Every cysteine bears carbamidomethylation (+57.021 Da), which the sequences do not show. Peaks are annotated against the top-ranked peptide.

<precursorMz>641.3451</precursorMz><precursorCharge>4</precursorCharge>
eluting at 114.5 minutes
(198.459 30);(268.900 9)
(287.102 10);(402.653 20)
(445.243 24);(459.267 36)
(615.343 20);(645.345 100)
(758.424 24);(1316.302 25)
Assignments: 445.243 = b4, 459.267 = y4, 645.345 = y5, 758.424 = y6
Likeliest peptide: LPAYLVAVSYLETTEGPLWNAVR (tentative, 60%)
Measured neutral mass: 2561.351 Da

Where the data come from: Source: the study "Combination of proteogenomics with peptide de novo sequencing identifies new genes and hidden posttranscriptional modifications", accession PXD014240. Source species: Sordaria macrospora. Sample conditions: strain: R19027 (wild type); genotype: wild type; genome: PRJNA391581; material: mycelium; time: 7 days; medium: BMM liquid medium; method: trypsin digestion, pH 8. Cleavage enzyme: trypsin.